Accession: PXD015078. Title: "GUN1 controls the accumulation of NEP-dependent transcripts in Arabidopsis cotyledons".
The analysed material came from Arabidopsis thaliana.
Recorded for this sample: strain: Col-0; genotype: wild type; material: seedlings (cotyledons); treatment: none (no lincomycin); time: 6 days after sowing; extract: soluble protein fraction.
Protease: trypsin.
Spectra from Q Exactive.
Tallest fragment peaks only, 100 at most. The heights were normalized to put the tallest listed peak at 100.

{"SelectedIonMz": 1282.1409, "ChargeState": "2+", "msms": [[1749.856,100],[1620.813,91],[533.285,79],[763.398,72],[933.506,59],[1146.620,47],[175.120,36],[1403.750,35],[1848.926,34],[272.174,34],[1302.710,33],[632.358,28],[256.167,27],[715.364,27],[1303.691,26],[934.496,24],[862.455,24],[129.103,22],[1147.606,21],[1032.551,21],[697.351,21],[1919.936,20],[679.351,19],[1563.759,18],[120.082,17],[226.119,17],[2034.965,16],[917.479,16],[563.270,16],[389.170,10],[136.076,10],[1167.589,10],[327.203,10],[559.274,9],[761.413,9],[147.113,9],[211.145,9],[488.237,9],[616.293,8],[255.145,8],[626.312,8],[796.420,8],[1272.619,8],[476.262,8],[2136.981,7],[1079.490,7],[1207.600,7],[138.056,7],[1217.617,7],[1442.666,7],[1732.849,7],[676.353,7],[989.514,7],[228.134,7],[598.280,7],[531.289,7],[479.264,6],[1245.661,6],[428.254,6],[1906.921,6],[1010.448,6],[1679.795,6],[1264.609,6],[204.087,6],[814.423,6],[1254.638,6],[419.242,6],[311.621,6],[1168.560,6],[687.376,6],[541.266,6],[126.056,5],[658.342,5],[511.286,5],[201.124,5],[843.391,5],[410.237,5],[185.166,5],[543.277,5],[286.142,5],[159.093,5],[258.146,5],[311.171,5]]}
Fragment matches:
175.12 y1 +R
272.17 y2 +P
419.24 y3 +F
476.26 y4 +G
533.29 y5 +G
632.36 y6 +V
763.40 y7 +M
862.46 y8 +V
933.51 y9 +A
1032.55 y10 +V
1146.62 y11 +N
1245.66 y12 +V
1302.71 y13 +G
1403.75 y14 +T
1563.76 y15 +C[Carbamidomethyl]
1620.81 y16 +G
1749.86 y17 +E
1848.93 y18 +V
1919.94 y19 +A
2034.97 y20 +D
256.17 b3 +GVV
327.20 b4 +A
428.25 b5 +T
715.36 b8 +TDA
814.42 b9 +V
255.15 y2-NH3
1732.85 y17-NH3
410.24 b5-H2O
511.29 b6-H2O
626.31 b7-H2O
697.35 b8-H2O
796.42 b9-H2O
129.10 a2
258.15 internal TGV
286.14 internal DAV
389.17 internal ATTD
120.08 immonium F
ID: GVVATTDAVEGC[Carbamidomethyl]TGVNVAVMVGGFPR
ID confidence: 0.99
PTMs: carbamidomethylation on C12 | Chemical formula: C109H179N31O36S2 | Intensity explained: 70% | Cleavages seen: 23 of 25 | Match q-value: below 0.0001 | Precursor neutral mass: 2562.267 Da